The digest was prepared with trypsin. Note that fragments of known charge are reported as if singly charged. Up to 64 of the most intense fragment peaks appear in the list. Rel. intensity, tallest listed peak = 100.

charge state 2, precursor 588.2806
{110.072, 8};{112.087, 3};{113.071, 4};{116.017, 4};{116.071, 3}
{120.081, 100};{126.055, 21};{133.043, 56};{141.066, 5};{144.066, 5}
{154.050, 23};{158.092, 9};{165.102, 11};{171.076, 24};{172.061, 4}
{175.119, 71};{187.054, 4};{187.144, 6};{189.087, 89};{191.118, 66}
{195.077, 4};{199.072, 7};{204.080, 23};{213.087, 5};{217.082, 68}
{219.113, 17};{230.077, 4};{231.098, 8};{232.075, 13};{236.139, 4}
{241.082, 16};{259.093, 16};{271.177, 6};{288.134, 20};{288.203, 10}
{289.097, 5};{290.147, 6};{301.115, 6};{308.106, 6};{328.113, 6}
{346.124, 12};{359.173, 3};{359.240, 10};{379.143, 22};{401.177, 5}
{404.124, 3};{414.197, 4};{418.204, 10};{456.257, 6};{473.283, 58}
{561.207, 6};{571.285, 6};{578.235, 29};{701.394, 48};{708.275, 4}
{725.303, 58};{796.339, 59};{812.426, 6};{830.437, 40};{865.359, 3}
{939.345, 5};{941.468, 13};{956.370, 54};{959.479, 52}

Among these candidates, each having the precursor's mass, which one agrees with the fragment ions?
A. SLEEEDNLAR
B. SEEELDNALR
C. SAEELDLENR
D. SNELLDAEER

B

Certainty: confident, 99%
Peak labels: 175.119 = y1 +R | 288.203 = y2 +L | 359.240 = y3 +A | 473.283 = y4 +N | 701.394 = y6 +LD | 830.437 = y7 +E | 959.479 = y8 +E | 217.082 = b2 +SE | 346.124 = b3 +E | 158.092 = y1-NH3 | 271.177 = y2-NH3 | 456.257 = y4-NH3 | 571.285 = y5-NH3 | 812.426 = y7-H2O | 941.468 = y8-H2O | 199.072 = b2-H2O | 328.113 = b3-H2O | 189.087 = a2 | 230.077 = int. DN | 231.098 = int. EE-CO | 241.082 = int. EE-H2O | 259.093 = int. EE | 301.115 = int. DNA | 414.197 = int. LDNA | 112.087 = Imm-R-NH3